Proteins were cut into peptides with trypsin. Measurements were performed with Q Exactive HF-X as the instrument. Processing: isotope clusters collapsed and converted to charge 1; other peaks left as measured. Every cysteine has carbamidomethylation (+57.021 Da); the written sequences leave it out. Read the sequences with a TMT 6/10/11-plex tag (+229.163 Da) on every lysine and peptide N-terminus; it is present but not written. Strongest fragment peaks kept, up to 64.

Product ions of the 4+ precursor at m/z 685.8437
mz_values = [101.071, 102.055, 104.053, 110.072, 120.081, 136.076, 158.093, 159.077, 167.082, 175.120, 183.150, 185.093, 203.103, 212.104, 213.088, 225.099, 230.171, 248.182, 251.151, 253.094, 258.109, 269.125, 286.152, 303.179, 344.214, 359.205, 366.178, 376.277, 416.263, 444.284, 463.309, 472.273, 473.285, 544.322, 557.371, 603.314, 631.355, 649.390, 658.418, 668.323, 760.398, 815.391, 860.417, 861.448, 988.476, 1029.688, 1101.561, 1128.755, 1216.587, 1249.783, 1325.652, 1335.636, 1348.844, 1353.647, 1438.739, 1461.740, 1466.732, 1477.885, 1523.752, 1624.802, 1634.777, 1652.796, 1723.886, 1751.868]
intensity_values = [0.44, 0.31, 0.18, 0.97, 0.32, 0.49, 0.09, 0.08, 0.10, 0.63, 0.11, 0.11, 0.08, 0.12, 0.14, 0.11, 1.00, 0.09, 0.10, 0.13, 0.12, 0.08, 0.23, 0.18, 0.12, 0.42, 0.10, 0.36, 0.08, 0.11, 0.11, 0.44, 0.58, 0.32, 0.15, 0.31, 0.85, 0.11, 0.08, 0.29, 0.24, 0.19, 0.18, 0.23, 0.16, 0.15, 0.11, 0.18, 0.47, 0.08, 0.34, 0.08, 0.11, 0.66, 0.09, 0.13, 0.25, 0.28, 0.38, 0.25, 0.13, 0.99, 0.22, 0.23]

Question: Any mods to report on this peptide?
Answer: No, none to report.

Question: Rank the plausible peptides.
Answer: NQMQEQLDHLGEVQTESAGIQR
Probability: 99%

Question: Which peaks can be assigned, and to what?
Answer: 101.071 (Imm-Q) | 102.055 (Imm-E) | 104.053 (Imm-M) | 110.072 (Imm-H) | 158.093 (y1-NH3) | 159.077 (int. SA) | 175.120 (y1) | 225.099 (int. DH-CO) | 230.171 (intact tag) | 251.151 (int. HL) | 253.094 (int. DH) | 258.109 (int. QE) | 286.152 (y2-NH3) | 303.179 (y2) | 344.214 (b1) | 366.178 (int. LDH) | 416.263 (y3) | 472.273 (b2) | 473.285 (y4) | 544.322 (y5) | 603.314 (b3) | 631.355 (y6) | 668.323 (b9-H2O^2) | 760.398 (y7) | 860.417 (b5) | 861.448 (y8) | 988.476 (b6) | 1101.561 (b7) | 1216.587 (b8) | 1325.652 (a9) | 1335.636 (b9-H2O) | 1353.647 (b9) | 1438.739 (a10) | 1466.732 (b10) | 1523.752 (b11) | 1624.802 (a12) | 1634.777 (b12-H2O) | 1652.796 (b12) | 1751.868 (b13)

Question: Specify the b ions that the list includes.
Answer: b1, b2, b3, b5, b6, b7, b8, b9, b10, b11, b12 and b13.

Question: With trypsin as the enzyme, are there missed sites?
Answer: Zero.

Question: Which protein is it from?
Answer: Pleckstrin homology domain-containing family A member 5 (PLEKHA5, Q9HAU0), residues 734 to 755.